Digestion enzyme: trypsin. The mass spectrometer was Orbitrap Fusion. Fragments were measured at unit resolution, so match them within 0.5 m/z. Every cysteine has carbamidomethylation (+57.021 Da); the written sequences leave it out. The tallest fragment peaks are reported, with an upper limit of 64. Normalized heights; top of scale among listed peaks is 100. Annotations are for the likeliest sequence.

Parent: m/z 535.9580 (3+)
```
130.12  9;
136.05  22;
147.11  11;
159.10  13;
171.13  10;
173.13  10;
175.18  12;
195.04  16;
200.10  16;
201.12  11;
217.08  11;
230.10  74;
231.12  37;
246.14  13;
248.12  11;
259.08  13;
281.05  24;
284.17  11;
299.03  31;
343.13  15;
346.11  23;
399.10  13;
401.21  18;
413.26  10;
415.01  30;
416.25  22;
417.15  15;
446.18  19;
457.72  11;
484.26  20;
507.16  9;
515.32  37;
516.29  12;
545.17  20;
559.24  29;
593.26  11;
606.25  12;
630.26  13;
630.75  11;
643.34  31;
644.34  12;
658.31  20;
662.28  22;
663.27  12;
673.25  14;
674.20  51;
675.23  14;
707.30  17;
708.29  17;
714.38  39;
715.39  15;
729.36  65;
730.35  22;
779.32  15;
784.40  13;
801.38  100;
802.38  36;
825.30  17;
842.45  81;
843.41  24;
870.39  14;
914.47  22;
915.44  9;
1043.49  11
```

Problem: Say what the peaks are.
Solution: 147.11 -> y1 +K; 416.25 -> y3 +LR; 515.32 -> y4 +V; 643.34 -> y5 +Q; 714.38 -> y6 +A; 801.38 -> y7 +S; 401.21 -> y7(2+); 914.47 -> y8 +I; 457.72 -> y8(2+); 1043.49 -> y9 +E; 630.26 -> y11(2+) +SE; 784.40 -> y7-NH3; 259.08 -> b2-NH3; 545.17 -> b5-H2O; 674.20 -> b6-H2O; 248.12 -> a2; 516.29 -> y4 isotope; 644.34 -> y5 isotope; 715.39 -> y6 isotope; 802.38 -> y7 isotope; 915.44 -> y8 isotope

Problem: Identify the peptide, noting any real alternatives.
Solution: QFASEEISAQVLRK 0.99

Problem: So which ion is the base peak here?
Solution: The ion y7 gives the peak at m/z 801.38; it corresponds to the last 7 residues (SAQVLRK), charge 1+.

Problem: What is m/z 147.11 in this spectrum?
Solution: The signal at m/z 147.11 corresponds to y1, namely the last residue (K), charge 1+.

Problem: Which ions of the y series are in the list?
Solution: y1, y3, y4, y5, y6, y7, y8, y9 and y11.